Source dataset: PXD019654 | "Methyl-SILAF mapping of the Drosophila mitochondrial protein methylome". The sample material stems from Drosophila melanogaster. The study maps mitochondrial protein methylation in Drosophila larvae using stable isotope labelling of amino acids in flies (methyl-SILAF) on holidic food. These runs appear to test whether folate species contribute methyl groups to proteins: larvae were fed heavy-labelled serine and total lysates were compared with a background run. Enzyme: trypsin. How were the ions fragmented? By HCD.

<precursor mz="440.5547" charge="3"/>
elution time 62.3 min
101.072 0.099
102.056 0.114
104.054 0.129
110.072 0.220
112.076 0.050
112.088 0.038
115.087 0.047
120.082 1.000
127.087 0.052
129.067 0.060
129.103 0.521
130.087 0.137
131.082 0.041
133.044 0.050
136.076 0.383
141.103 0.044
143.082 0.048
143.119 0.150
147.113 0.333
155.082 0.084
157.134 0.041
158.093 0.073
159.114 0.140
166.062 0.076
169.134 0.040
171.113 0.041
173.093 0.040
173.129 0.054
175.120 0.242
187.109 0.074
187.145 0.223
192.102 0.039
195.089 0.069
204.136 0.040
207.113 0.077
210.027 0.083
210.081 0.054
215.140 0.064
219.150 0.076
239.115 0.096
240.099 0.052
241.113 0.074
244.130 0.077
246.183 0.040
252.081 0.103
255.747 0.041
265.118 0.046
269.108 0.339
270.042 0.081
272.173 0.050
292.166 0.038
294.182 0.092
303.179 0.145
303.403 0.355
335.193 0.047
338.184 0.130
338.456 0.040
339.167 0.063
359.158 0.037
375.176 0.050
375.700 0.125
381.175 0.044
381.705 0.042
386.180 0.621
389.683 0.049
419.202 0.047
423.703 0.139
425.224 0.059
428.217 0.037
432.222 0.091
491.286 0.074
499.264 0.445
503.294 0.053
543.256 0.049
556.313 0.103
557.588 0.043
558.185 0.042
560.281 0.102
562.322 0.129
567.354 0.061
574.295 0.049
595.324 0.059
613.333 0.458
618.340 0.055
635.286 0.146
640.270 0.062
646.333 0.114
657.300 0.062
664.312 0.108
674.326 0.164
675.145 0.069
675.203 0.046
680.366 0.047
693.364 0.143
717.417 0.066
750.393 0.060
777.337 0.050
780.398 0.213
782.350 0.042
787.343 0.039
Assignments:
101.072 Q immonium
102.056 E immonium
112.088 R-NH3 immonium
120.082 F immonium
158.093 y1-NH3
175.120 y1
303.179 y2
386.180 b3
432.222 y3
499.264 b4
543.256 y4-NH3
560.281 y4
618.340 a5
646.333 b5
657.300 y5-NH3
674.326 y5
Likeliest peptide: RNDLFNQEQR (0.99)
Modified residues: none
Precursor mass error: +3.4 ppm
Backbone bonds with an ion: 7 of 9
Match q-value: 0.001
From protein: Large ribosomal subunit protein mL39 (mRpL39, Q9VUJ0)